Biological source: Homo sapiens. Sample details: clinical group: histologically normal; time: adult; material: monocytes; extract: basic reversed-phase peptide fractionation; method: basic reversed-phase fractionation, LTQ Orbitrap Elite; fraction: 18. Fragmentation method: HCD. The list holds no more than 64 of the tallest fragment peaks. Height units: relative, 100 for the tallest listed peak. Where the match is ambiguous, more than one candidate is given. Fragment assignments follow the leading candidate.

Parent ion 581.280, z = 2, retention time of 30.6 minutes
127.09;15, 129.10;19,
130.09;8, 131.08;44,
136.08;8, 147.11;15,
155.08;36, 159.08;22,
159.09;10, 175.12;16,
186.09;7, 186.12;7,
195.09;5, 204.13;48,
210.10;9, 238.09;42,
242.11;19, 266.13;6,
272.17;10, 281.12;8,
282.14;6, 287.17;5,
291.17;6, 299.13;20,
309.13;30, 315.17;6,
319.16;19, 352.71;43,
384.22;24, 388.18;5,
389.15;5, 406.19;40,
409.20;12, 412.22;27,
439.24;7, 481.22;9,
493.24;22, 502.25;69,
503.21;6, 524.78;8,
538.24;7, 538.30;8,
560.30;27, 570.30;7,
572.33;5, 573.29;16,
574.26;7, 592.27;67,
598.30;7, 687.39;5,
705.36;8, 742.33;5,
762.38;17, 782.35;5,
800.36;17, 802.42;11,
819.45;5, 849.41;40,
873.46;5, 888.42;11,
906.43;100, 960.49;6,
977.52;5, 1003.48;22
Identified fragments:
147.11 → y(1) +K
204.13 → y(2) +G
319.16 → y(3) +D
406.19 → y(4) +S
592.27 → y(5) +W
705.36 → y(6) +I
762.38 → y(7) +G
849.41 → y(8) +S
906.43 → y(9) +G
1003.48 → y(10) +P
502.25 → y(10)++
159.08 → b(2) +SA
129.10 → y(1)-H2O
130.09 → y(1)-NH3
186.12 → y(2)-H2O
388.18 → y(4)-H2O
574.26 → y(5)-H2O
888.42 → y(9)-H2O
493.24 → y(10)-H2O++
131.08 → a(2)
127.09 → int PG-CO
155.08 → int PG
242.11 → int PGS
299.13 → int PGSG
315.17 → int GSGI
389.15 → int WSD
412.22 → int PGSGI
598.30 → int PGSGIW
159.09 → immonium W
ID: SAPGSGIWSDGK, 99%
Monoisotopic mass: 1160.5462 Da; Explained intensity: 65%; Backbone bonds with an ion: 10 of 11; From protein: CCR4-NOT transcription complex subunit 1 (CNOT1, A5YKK6); Taxon: Homo sapiens; Neutral mass: 1160.545 Da; Stretches of unproven order: S1-A2